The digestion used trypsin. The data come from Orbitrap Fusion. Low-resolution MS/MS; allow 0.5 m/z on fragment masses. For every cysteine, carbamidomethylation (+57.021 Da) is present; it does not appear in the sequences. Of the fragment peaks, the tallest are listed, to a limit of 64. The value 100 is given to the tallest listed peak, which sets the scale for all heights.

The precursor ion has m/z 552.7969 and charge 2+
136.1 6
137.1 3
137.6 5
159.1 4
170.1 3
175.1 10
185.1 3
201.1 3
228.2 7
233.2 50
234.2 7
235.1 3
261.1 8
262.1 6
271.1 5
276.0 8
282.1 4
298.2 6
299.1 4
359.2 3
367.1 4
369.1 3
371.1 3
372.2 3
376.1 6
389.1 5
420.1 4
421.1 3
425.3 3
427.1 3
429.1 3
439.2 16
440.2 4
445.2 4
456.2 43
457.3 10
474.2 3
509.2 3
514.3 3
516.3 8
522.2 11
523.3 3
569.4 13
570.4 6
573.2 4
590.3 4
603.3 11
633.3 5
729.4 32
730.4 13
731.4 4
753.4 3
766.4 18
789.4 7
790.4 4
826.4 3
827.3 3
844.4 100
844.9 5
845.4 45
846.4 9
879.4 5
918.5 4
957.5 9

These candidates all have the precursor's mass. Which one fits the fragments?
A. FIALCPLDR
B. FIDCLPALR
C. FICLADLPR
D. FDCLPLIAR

B.

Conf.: confident, 99%
Peak labels: 175.1 = y(1); 233.2 = a(2); 261.1 = b(2); 271.1 = y(2)-NH3; 359.2 = y(3); 376.1 = b(3); 439.2 = y(4)-NH3; 440.2 = y(4)-NH3 iso1; 456.2 = y(4); 457.3 = y(4) iso1; 569.4 = y(5); 570.4 = y(5) iso1; 729.4 = y(6); 730.4 = y(6) iso1; 789.4 = a(7); 826.4 = y(7)-H2O; 844.4 = y(7); 957.5 = y(8)